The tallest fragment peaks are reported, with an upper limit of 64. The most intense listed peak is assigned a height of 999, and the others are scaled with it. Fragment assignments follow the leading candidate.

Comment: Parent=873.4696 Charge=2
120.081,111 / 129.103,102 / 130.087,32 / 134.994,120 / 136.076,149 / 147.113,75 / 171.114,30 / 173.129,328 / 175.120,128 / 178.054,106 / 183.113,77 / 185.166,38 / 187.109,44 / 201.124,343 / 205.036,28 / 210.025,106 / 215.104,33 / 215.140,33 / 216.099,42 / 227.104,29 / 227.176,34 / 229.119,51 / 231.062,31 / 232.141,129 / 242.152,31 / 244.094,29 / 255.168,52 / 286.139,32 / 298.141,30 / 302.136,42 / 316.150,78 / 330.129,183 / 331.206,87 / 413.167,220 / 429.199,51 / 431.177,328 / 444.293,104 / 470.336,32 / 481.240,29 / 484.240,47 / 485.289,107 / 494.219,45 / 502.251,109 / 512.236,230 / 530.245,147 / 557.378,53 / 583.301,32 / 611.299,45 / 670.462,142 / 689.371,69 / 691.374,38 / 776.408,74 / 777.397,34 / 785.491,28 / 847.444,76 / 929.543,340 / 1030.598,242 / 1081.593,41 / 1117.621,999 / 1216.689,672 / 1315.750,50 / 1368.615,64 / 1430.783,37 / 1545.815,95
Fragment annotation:
175.120: y1+ +R
232.141: y2+ +G
331.206: y3+ +V
444.293: y4+ +I
557.378: y5+ +I
670.462: y6+ +I
785.491: y7+ +D
929.543: y9+ +GS
1030.598: y10+ +T
1117.621: y11+ +S
1216.689: y12+ +V
1315.750: y13+ +V
1430.783: y14+ +D
1545.815: y15+ +D
201.124: b2+ +TV
316.150: b3+ +D
431.177: b4+ +D
530.245: b5+ +V
183.113: b2-H2O+
298.141: b3-H2O+
413.167: b4-H2O+
512.236: b5-H2O+
611.299: b6-H2O+
173.129: a2+
502.251: a5+
187.109: int VS
215.104: int VD
227.176: int II
229.119: int DI
231.062: int DD
330.129: int VDD
429.199: int VDDV
Candidates, best first:
1. TVDDVVSTGSDIIIVGR (confidence 99%)
Modified residues: none
Calculated mass: 1744.9207 Da
Matched intensity: 74%
Backbone bonds with an ion: 14 of 16
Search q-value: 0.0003
Organism: Saccharomyces cerevisiae
Order not fixed by the main ion series: T1-V2, G9-S10

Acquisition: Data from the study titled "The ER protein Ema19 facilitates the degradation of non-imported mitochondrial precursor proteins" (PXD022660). The study's record names Chlamydomonas reinhardtii and Saccharomyces cerevisiae. Sample conditions: material: cell lysate; medium: full medium with 2% glucose; extract: GFP-Trap co-immunoprecipitation, on-bead tryptic digest. The protease used was trypsin. What were the spectra measured on? Q Exactive HF. Fragments with a clear isotope pattern were recalculated as singly charged ions.